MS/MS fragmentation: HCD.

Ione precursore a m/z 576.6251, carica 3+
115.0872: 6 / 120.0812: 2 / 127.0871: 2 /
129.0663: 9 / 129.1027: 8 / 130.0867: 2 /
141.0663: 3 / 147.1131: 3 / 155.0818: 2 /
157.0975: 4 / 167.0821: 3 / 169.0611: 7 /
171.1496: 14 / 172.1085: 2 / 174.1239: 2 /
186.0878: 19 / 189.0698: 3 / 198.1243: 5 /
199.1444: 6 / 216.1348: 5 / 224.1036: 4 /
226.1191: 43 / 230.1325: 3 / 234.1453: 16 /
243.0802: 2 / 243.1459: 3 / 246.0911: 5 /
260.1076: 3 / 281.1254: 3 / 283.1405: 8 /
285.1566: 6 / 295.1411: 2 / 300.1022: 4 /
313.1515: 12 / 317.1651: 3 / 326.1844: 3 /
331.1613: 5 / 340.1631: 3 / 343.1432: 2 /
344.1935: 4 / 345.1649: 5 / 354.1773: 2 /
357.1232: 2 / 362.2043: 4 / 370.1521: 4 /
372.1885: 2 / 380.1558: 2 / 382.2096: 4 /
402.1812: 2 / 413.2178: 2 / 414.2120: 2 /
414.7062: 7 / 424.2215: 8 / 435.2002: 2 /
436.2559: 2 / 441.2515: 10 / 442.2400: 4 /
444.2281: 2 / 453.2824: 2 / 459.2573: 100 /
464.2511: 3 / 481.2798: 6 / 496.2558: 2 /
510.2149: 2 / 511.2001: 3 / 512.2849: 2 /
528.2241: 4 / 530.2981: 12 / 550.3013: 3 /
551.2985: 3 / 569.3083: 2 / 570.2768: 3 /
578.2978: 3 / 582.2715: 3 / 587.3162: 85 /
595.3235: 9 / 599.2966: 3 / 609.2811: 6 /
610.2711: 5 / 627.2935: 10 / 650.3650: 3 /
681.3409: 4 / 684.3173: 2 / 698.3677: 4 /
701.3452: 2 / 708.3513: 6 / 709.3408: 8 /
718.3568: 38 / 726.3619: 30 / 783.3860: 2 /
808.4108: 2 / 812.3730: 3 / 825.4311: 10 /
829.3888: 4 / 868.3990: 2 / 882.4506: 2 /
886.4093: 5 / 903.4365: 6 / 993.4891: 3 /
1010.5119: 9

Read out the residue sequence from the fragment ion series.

Precursor: m/z 576.6251; charge: 3+; neutral mass: 1726.853 Da.

From the C-terminus, the y series, with water plus one proton (19.018) as its origin:
y1 147.1131: +128.0953 = K
y2 234.1453: +87.0322 = S
y3 362.2043: +128.0590 = Q
y4 459.2573: +97.0530 = P
y5 530.2981: +71.0408 = A
y6 587.3162: +57.0181 = G
y7 718.3568: +131.0406 = M
y9 903.4365: +185.0797 = a gap, perhaps A + N, or G + Q
Spacing between the final y ion and MH+: 824.42 = an unresolved gap

The b-ion series, read from the N-terminus, with a start of 1.007 (one proton):
b2 199.1444: +198.1371 = tentatively V + V
b? 481.2798: +282.1354 = an unresolved gap
b? 595.3235: +114.0437 = tentatively N, or G + G
b? 726.3619: +131.0384 = M
b? 825.4311: +99.0692 = V
b? 882.4506: +57.0195 = G
b? 1010.5119: +128.0613 = Q

Sequence with mass gaps: (198.1371 Da)(282.1354 Da)(114.0437 Da)MVGQMGAPQSK.

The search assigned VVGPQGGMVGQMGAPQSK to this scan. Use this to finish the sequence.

- VV: calculated 198.137, observed 198.1371
- GPQ: calculated 282.133, observed 282.1354
- GG: calculated 114.043, observed 114.0437
The peptide's calculated mass is 1726.849 Da.

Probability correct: 99%
Peak labels:
127.0871 int(GP-CO)
129.0663 int(GA)
129.1027 y1-H2O
130.0867 y1-NH3
147.1131 y1
155.0818 int(GP)
157.0975 int(VG)
171.1496 a2
186.0878 int(QG)
189.0698 int(GM)
198.1243 int(PQ-CO)
199.1444 b2
216.1348 y2-H2O
226.1191 int(PQ)
230.1325 y4^2+
234.1453 y2
246.0911 int(GGM)
260.1076 int(QM)
283.1405 int(GPQ)
285.1566 y6-H2O^2+
295.1411 int(PQS-H2O)
313.1515 int(PQS)
340.1631 int(GPQG)
344.1935 y3-H2O
354.1773 int(GAPQ)
362.2043 y3
382.2096 int(VGPQ)
414.7062 y8-H2O^2+
441.2515 y4-H2O
453.2824 a5
459.2573 y4
464.2511 b5-NH3
481.2798 b5
512.2849 y5-H2O
530.2981 y5
569.3083 y6-H2O
578.2978 b7-NH3
587.3162 y6
595.3235 b7
698.3677 a8
708.3513 b8-H2O
709.3408 b8-NH3
718.3568 y7
726.3619 b8
808.4108 b9-NH3
825.4311 b9
829.3888 y8-NH3
882.4506 b10
886.4093 y9-NH3
903.4365 y9
993.4891 b11-NH3
1010.5119 b11